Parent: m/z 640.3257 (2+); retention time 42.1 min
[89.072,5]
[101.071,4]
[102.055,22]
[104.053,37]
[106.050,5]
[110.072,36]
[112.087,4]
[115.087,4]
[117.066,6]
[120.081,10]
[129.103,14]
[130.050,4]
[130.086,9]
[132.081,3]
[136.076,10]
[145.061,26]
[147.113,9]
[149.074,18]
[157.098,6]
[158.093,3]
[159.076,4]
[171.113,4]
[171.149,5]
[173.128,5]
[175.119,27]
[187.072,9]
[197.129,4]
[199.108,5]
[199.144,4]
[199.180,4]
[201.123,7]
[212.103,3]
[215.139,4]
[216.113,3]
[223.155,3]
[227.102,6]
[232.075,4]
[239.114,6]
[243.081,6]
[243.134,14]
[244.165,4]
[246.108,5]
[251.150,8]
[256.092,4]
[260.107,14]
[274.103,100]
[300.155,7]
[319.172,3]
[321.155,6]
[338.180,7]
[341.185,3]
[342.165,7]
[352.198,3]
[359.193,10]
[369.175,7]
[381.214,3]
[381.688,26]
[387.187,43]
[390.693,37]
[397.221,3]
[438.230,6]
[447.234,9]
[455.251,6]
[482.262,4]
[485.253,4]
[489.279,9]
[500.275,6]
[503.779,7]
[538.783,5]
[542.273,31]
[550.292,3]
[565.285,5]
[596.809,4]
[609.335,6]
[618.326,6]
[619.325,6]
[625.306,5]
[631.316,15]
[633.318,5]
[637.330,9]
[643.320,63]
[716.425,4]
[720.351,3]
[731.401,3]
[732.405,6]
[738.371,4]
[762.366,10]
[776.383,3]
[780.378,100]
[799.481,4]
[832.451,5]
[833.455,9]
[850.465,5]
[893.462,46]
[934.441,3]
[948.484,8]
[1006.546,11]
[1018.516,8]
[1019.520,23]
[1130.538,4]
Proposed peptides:
1) SGELLHTGFYR, probability 0.99
Mods: none
Elemental formula: C58H86N16O17
Error: +0.9 ppm
Bond coverage: 10 of 10
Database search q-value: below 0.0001
Source protein: Non-ribosomal peptide synthase/polyketide synthase (MXAN_4299, Q1D4E9)
Protein positions: 535-545
Organism: Myxococcus xanthus
Observed mass: 1278.637 Da
Stretches of unproven order: none
Ions assigned:
102.055 → immonium E
110.072 → immonium H
112.087 → immonium R-17
117.066 → a2
120.081 → immonium F
136.076 → immonium Y
145.061 → b2
158.093 → y1-17
159.076 → internal TG
175.119 → y1
187.072 → internal GE
215.139 → internal EL-28
223.155 → internal LH-28
239.114 → internal HT
243.134 → internal EL
246.108 → a3
251.150 → internal LH
256.092 → b3-18
274.103 → b3
300.155 → internal GEL
319.172 → b6^2
321.155 → y2-17
338.180 → y2
352.198 → internal LHT
359.193 → a4
369.175 → b4-18
381.688 → y6-18^2
387.187 → b4
390.693 → y6^2
438.230 → y7-18^2
447.234 → y7^2
482.262 → b5-18
485.253 → y3
500.275 → b5
503.779 → y8^2
542.273 → y4
596.809 → y10^2
609.335 → a6
619.325 → b6-18
625.306 → y5-18
631.316 → prec-18^2
637.330 → b6
643.320 → y5
738.371 → b7
762.366 → y6-18
780.378 → y6
893.462 → y7
1006.546 → y8

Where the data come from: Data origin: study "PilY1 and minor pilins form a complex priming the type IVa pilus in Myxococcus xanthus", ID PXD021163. The sample comes from Myxococcus xanthus DK 1622. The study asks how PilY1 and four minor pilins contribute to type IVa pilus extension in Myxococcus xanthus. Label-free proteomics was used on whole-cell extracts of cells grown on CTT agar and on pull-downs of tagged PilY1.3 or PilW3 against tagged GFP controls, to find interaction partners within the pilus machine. Sample details: strain: DK1622 derivative. The proteins had been digested by trypsin. Instrument | Q Exactive.